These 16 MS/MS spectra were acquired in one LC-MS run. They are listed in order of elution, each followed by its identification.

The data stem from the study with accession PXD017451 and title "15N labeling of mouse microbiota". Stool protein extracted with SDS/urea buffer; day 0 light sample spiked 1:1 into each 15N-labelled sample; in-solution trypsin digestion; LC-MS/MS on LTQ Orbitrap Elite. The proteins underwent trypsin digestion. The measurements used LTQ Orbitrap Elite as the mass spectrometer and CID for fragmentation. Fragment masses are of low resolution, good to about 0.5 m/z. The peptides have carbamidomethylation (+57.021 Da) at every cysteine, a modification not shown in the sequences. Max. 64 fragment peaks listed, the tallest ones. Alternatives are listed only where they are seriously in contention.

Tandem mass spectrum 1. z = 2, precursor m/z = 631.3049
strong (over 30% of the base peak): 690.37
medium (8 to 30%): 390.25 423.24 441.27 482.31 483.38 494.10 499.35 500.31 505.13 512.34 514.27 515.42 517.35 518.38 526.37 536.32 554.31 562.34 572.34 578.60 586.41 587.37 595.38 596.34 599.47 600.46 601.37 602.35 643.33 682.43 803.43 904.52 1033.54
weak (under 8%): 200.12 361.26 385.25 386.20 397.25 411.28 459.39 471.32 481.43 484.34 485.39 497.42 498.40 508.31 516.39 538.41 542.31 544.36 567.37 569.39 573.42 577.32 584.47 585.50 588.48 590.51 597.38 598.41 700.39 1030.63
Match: EVETLAGGDASGR
Est. probability: 99%
Share of listed intensity explained: 43%
Backbone bonds with an ion: 9 of 12
Peak annotations:
y4+ 390.25
b4-H2O+ 441.27
b4+ 459.39
y5+ 505.13
y11++ 517.35
b5-H2O+ 554.31
y6+ 562.34
b5+ 572.34
b5+ 13C 573.42
b6+ 643.33
b7-H2O+ 682.43
y8+ 690.37
b7+ 700.39
y9+ 803.43
y10+ 904.52
b11+ 1030.63
y11+ 1033.54

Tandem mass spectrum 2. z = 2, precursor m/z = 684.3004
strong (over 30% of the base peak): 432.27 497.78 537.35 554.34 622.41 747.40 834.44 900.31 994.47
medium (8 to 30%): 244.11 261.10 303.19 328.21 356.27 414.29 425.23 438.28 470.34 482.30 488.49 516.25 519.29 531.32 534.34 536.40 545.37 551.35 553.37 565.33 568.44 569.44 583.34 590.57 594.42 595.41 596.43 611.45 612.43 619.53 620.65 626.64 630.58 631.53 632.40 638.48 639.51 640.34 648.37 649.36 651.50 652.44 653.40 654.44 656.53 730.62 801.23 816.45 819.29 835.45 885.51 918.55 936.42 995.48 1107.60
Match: EMICSDTVEQR
Est. probability: 99%
Share of listed intensity explained: 49%
Backbone bonds with an ion: 8 of 10
Peak annotations:
b2+ 261.10
y2+ 303.19
b3-H2O+ 356.27
y3-H2O+ 414.29
y3+ 432.27
y8++ 497.78
b4-H2O+ 516.25
y4+ 531.32
b4+ 534.34
y9++ 554.34
y5+ 632.40
y6+ 747.40
y7-H2O+ 816.45
b7-H2O+ 819.29
y7+ 834.44
y7+ 13C 835.45
b8+ 936.42
y8+ 994.47
y8+ 13C 995.48
y9+ 1107.60

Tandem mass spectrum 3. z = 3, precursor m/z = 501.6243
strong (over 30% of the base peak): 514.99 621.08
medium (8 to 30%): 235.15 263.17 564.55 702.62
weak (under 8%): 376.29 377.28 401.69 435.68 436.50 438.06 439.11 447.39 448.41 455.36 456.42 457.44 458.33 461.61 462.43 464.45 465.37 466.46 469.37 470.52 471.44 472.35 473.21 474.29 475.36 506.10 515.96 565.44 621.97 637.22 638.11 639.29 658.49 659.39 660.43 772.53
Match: VYLVPGKGDVTINK
Est. probability: 99%
Share of listed intensity explained: 80%
Backbone bonds with an ion: 3 of 13
Peak annotations:
a2+ 235.15
b2+ 263.17
b3+ 376.29
b3+ 13C 377.28
a4+ 447.39
y10++ or b10++ 514.99
y11++ 564.55
y12++ 621.08
y13++ 702.62

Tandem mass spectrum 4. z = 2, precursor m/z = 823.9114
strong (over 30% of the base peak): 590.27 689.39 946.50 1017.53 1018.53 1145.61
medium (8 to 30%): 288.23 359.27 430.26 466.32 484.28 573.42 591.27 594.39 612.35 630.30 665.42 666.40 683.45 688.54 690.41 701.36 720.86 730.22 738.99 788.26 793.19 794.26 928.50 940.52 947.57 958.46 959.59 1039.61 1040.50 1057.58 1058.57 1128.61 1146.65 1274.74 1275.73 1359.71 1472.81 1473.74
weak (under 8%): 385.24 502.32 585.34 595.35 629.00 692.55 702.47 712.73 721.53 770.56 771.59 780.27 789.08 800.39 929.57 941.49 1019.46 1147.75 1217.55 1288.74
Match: VATTEQAQEVCAAIR
Est. probability: 99%
Share of listed intensity explained: 81%
Backbone bonds with an ion: 12 of 14
Peak annotations:
y2+ 288.23
y3+ 359.27
y4+ 430.26
b5-H2O+ 484.28
b5+ 502.32
y10++ 573.42
y5+ 590.27
y5+ 13C 591.27
b6-H2O+ 612.35
y11-H2O++ 629.00
b6+ 630.30
b7-H2O+ 683.45
y12++ 688.54
y6+ 689.39
y6+ 13C 690.41
b7+ 701.36
b7+ 13C 702.47
y13++ 738.99
y7-H2O+ 800.39
y8-H2O+ 928.50
b9-H2O+ 940.52
y8+ 946.50
y8+ 13C 947.57
b9+ 958.46
b9+ 13C 959.59
y9+ 1017.53
y9+ 13C 1018.53
b10-H2O+ 1039.61
b10+ 1057.58
b10+ 13C 1058.57
y10-NH3+ 1128.61
y10+ 1145.61
y10+ 13C 1146.65
b11+ 1217.55
y11+ 1274.74
y11+ 13C 1275.73
b12+ 1288.74
b13+ 1359.71
b14+ 1472.81
b14+ 13C 1473.74

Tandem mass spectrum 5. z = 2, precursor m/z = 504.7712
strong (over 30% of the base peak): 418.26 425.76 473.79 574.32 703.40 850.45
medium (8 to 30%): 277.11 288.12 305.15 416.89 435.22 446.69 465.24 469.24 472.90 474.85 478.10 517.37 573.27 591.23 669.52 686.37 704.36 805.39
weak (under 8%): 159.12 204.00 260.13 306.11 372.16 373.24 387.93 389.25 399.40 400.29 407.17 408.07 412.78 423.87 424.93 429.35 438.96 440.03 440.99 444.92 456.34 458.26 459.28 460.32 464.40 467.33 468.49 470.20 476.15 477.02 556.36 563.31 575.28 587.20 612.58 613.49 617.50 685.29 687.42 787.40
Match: GTFEGVLTGK
Est. probability: 99%
Share of listed intensity explained: 62%
Backbone bonds with an ion: 7 of 9
Peak annotations:
b2+ 159.12
b3-H2O+ or y3-NH3+ 288.12
y3+ 305.15
y4-H2O+ 400.29
a4+ 407.17
y8-H2O++ 416.89
y4+ 418.26
y8++ 425.76
b4+ 435.22
y5+ 517.37
y6-H2O+ 556.36
a6+ 563.31
b6-H2O+ 573.27
y6+ 574.32
y6+ 13C 575.28
b6+ 591.23
y7-H2O+ 685.29
b7-H2O+ or y7-NH3+ 686.37
y7+ 703.40
b7+ 704.36
b8-H2O+ 787.40
b8+ 805.39
y8+ 850.45

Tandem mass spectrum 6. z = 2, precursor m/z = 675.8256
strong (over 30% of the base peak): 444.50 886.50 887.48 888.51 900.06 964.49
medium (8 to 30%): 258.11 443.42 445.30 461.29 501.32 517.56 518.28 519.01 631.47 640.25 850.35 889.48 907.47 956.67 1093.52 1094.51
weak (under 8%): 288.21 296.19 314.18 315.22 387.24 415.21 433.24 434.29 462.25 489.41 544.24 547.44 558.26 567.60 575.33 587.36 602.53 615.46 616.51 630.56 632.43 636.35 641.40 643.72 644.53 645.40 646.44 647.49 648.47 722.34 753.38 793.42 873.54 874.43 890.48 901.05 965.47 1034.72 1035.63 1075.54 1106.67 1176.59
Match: AWEGGGEYNVIR
Est. probability: 99%
Share of listed intensity explained: 25%
Backbone bonds with an ion: 8 of 11
Peak annotations:
b2+ 258.11
y2+ 288.21
y4+ 501.32
y10++ 547.44
b6+ 558.26
y11-H2O++ 631.47
y11++ 640.25
y5-H2O+ 646.44
y6+ 793.42
b8+ 850.35
y8+ 907.47
y9+ 964.49
y9+ 13C 965.47
y10-H2O+ 1075.54
y10+ 1093.52
y10+ 13C 1094.51
b11+ 1176.59

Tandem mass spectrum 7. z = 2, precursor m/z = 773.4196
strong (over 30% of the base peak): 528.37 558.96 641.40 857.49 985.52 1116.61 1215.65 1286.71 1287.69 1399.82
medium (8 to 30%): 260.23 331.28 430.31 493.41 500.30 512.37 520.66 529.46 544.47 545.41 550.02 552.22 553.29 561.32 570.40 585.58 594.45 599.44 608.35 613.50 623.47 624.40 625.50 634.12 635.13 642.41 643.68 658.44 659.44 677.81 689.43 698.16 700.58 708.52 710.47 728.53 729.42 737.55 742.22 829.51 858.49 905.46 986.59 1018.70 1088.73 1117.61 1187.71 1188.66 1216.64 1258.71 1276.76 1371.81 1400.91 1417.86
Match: LREEISEQMVALK
Est. probability: 99%
Share of listed intensity explained: 72%
Backbone bonds with an ion: 10 of 12
Peak annotations:
y2+ 260.23
y3+ 331.28
y4+ 430.31
a4+ 500.30
b4+ 528.37
b4+ 13C 529.46
b9++ 558.96
y5+ 561.32
a5+ 613.50
b5-H2O+ 623.47
b5-NH3+ 624.40
b5+ 641.40
b5+ 13C 642.41
y6+ 689.43
b6-H2O+ 710.47
b6+ 728.53
a7+ 829.51
b7+ 857.49
b7+ 13C 858.49
y8+ 905.46
b8+ 985.52
b8+ 13C 986.59
y9+ 1018.70
b9+ 1116.61
b9+ 13C 1117.61
a10+ 1187.71
b10+ 1215.65
b10+ 13C 1216.64
y11-H2O+ or a11+ 1258.71
y11+ 1276.76
b11+ 1286.71
b11+ 13C 1287.69
a12+ 1371.81
b12+ 1399.82
b12+ 13C 1400.91

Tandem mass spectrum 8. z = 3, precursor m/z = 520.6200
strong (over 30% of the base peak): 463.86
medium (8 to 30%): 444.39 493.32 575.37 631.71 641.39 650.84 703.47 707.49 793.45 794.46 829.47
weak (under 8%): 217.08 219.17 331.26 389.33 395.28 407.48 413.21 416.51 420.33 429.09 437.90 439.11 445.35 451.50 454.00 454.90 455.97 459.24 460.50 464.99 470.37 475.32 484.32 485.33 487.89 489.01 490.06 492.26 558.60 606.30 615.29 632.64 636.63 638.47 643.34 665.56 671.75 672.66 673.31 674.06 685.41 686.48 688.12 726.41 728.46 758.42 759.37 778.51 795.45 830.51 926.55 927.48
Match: LREELSEQMLALK
Est. probability: 99%
Share of listed intensity explained: 19%
Backbone bonds with an ion: 8 of 12
Peak annotations:
y3+ 331.26
y4+ 444.39
b8++ 493.32
y5+ 575.37
b5+ 641.39
b11++ 650.84
y6+ 703.47
b12++ 707.49
b6+ 728.46

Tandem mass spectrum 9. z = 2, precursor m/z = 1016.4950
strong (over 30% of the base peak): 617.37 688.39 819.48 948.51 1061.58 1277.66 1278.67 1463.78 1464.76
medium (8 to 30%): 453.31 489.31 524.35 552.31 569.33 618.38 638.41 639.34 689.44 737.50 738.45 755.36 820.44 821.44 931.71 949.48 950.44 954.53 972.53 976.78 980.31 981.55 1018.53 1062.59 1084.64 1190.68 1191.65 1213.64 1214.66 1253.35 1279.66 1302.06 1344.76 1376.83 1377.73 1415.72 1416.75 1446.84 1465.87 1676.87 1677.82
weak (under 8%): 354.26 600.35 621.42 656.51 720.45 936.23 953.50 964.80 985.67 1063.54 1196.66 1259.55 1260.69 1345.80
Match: AVNAGGVSVSELEMAQNAER
Est. probability: 99%
Share of listed intensity explained: 80%
Backbone bonds with an ion: 12 of 19
Peak annotations:
b6-NH3+ 453.31
y4+ 489.31
b7-NH3+ 552.31
b7+ 569.33
y5-NH3+ 600.35
y5+ 617.37
y5+ 13C 618.38
b8-H2O+ 638.41
b8+ 656.51
y6+ 688.39
y6+ 13C 689.44
b9-H2O+ 737.50
b9+ 755.36
y7+ 819.48
y7+ 13C 820.44
y18++ 931.71
y8+ 948.51
y8+ 13C 949.48
b11-H2O+ 953.50
b11-NH3+ 954.53
y9+ 1061.58
y9+ 13C 1062.59
b12+ 1084.64
y10+ 1190.68
y10+ 13C 1191.65
b13-NH3+ 1196.66
b13+ 1213.64
b13+ 13C 1214.66
y11-H2O+ 1259.55
y11-NH3+ 1260.69
y11+ 1277.66
y11+ 13C 1278.67
b14+ 1344.76
b14+ 13C 1345.80
y12+ 1376.83
y12+ 13C 1377.73
b15+ 1415.72
b15+ 13C 1416.75
y13+ 1463.78
y13+ 13C 1464.76
y16+ 1676.87
y16+ 13C 1677.82

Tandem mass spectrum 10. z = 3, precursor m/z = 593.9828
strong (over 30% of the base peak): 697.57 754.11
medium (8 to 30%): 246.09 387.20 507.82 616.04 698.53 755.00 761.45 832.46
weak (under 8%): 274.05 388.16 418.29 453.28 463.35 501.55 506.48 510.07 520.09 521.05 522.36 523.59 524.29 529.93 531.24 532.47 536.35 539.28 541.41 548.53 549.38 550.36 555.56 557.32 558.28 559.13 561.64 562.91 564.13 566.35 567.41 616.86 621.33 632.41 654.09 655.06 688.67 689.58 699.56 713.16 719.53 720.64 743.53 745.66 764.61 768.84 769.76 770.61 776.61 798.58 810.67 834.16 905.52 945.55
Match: CLLYALNGGVDEVTKK
Est. probability: 99%
Share of listed intensity explained: 49%
Backbone bonds with an ion: 6 of 15
Peak annotations:
a2+ 246.09
b2+ 274.05
b3+ 387.20
b3+ 13C 388.16
b4+ 550.36
y12++ 616.04
b5+ 621.33
y13++ 697.57
y6+ 719.53
y14++ 754.11
b8+ 905.52

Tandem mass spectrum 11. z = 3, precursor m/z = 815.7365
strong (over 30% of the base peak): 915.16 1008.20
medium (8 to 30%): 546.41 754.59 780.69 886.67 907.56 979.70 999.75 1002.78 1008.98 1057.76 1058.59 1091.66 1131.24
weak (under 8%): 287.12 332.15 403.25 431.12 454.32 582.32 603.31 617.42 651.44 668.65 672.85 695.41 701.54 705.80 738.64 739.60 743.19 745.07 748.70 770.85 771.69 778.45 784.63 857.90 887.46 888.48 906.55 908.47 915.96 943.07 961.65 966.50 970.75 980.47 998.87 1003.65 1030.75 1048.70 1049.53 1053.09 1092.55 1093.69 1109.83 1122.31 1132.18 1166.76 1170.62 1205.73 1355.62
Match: IAFVGEGGTCTFNPSPDIIHGQK
Est. probability: 99%
Share of listed intensity explained: 62%
Backbone bonds with an ion: 12 of 22
Peak annotations:
y10++ 546.41
y5+ 582.32
y11++ 603.31
b6+ 617.42
y6+ 695.41
y21+++ 754.59
y15++ 857.90
y16++ 886.67
y8+ 907.56
y8+ 13C 908.47
y17++ 915.16
y18++ 979.70
y19++ 1008.20
y20++ or b20++ 1057.76
y10+ 1091.66
y10+ 13C 1092.55
y21++ 1131.24
y22++ 1166.76
y11+ 1205.73

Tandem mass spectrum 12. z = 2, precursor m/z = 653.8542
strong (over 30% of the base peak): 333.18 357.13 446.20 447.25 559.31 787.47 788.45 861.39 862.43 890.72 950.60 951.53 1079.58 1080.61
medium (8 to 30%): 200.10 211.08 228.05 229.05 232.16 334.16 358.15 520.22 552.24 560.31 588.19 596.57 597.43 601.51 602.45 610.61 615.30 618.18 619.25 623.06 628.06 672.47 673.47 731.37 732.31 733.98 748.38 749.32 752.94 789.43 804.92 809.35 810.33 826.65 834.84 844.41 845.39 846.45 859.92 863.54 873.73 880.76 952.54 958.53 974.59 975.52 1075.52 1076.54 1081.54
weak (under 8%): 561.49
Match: NLEYDLIITGR
Est. probability: 99%
Share of listed intensity explained: 43%
Backbone bonds with an ion: 8 of 10
Peak annotations:
a2+ 200.10
b2-NH3+ 211.08
b2+ 228.05
y2+ 232.16
y3+ 333.18
b3+ 357.13
y4+ 446.20
b4+ 520.22
y5+ 559.31
y5+ 13C 560.31
b5-NH3+ 618.18
y6+ 672.47
b6-NH3+ 731.37
b6+ 748.38
y7+ 787.47
b7-NH3+ 844.41
b7+ 861.39
y8+ 950.60
b8+ 974.59
b9+ 1075.52
y9+ 1079.58

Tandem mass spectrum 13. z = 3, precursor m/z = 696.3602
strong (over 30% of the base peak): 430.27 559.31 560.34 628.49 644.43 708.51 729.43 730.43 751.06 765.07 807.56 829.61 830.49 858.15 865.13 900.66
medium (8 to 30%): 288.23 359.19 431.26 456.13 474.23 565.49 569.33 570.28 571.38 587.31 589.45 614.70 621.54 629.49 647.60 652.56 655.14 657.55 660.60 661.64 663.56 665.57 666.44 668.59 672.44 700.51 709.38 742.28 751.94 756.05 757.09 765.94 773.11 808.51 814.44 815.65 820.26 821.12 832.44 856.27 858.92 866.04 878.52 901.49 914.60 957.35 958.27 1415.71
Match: AAM[Oxidation]LAIMNPDDKAGLEAALR
Est. probability: 99%
Share of listed intensity explained: 62%
Backbone bonds with an ion: 11 of 19
Peak annotations:
y2+ 288.23
y3+ 359.19
y4+ 430.27
y4+ 13C 431.26
b5+ 474.23
y5+ 559.31
y5+ 13C 560.34
b6-H2O+ 569.33
b6+ 587.31
y12++ 628.49
b12++ 644.43
y6+ 672.44
b14++ 708.51
y7+ 729.43
y7+ 13C 730.43
y14++ 751.06
b15-H2O++ 756.05
b15++ 765.07
y15++ 807.56
b8-H2O+ 814.44
b16++ 829.61
b8+ 832.44
b17++ 865.13
b18++ 900.66
b19++ 957.35
b14+ 1415.71

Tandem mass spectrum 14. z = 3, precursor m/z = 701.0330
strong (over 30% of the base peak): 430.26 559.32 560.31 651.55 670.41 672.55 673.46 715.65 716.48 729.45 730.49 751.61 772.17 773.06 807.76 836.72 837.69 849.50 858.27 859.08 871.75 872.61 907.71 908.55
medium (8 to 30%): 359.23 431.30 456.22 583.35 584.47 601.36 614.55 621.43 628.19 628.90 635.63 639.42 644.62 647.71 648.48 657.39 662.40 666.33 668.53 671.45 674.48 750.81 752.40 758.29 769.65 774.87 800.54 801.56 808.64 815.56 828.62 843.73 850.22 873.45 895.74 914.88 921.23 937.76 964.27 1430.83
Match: VPYLAGAPLGDAGSAAMEAALR
Est. probability: 90%
Share of listed intensity explained: 29%
Backbone bonds with an ion: 8 of 21
Peak annotations:
y3+ 359.23
y4+ 430.26
y5+ 559.32
b6+ 601.36
b14++ 635.63
b7+ 672.55
y15++ 715.65
y16++ 750.81
b17++ 772.17
b18++ 836.72
y19++ or b19++ 871.75
b20++ 907.71
b21++ 964.27

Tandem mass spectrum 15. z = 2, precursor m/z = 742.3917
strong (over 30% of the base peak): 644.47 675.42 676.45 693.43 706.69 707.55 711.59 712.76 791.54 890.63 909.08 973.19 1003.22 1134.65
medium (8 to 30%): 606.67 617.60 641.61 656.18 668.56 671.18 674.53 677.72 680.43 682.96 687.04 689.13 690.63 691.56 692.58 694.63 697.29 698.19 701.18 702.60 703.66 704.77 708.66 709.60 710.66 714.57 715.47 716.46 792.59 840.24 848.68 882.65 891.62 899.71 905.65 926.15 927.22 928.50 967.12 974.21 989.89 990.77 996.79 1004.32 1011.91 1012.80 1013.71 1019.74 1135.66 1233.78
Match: SYVDEVFDLVVAK
Est. probability: 98%
Share of listed intensity explained: 24%
Backbone bonds with an ion: 6 of 12
Peak annotations:
y11++ 617.60
y6+ 644.47
b6+ 693.43
y7+ 791.54
y7+ 13C 792.59
y8+ 890.63
y8+ 13C 891.62
y9+ 1019.74
y10+ 1134.65
y10+ 13C 1135.66
y11+ 1233.78

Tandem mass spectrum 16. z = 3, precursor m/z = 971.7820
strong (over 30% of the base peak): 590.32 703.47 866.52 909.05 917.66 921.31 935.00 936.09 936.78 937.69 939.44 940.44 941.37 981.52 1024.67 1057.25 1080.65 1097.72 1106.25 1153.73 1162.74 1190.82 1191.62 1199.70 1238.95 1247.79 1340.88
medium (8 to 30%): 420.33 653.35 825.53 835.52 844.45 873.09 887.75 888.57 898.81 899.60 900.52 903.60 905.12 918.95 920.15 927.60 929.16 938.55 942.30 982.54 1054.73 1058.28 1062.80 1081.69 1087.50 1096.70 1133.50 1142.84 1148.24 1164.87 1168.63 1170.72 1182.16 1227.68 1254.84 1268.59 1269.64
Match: EYLMDEGNKNFTDEFVDYLGIWSK
Est. probability: 90%
Share of listed intensity explained: 37%
Backbone bonds with an ion: 9 of 23
Peak annotations:
y3+ 420.33
y5+ 590.32
y6+ 703.47
y7+ 866.52
y15++ or b15++ 917.66
y8+ 981.52
y8+ 13C 982.54
b17++ 1024.67
y9+ 1080.65
y9+ 13C 1081.69
b18++ 1106.25
b19-H2O++ 1153.73
b19++ 1162.74
b20-H2O++ 1182.16
y10+ 1227.68
b21++ 1247.79
y21++ 1254.84
b22++ 1340.88